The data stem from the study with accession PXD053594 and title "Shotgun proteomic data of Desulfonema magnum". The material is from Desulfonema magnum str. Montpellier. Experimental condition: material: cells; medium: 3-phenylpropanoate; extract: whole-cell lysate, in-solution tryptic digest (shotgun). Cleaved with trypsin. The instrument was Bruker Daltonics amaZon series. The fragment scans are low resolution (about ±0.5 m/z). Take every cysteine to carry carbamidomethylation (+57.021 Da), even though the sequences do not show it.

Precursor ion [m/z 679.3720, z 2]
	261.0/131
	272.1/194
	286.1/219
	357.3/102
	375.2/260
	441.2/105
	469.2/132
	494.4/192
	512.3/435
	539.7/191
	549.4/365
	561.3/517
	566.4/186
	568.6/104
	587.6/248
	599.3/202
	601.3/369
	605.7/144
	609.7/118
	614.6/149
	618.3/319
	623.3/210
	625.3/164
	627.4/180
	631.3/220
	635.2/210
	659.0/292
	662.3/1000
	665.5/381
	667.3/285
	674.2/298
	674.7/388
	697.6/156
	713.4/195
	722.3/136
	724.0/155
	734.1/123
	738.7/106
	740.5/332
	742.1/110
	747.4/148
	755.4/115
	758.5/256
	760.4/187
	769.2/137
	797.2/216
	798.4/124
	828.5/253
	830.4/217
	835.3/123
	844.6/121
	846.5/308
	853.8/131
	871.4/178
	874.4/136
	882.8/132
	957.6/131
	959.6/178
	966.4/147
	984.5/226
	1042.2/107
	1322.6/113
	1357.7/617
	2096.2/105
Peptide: AITIIDIGGQDNK
Estimated confidence: 99%
Modifications: none
Formula: C58H100N16O21
Precursor mass error: +3.4 ppm
Matched intensity: 27%
Bond coverage: 7 of 12
Protein: CoA enzyme activase (dnm_025900, A0A975BJF3)
Observed mass: 1356.729 Da
Order taken from the database: A1-I2, G9-K13
Ion assignments: [(561.3, "y5"), (512.3, "b5"), (601.3, "y6-NH3"), (740.5, "b7"), (618.3, "y6"), (846.5, "y8"), (828.5, "y8-H2O"), (587.6, "y11++"), (286.1, "b3"), (713.4, "y7-H2O"), (494.4, "b5-H2O"), (627.4, "b6"), (959.6, "y9"), (357.3, "y7-H2O++")]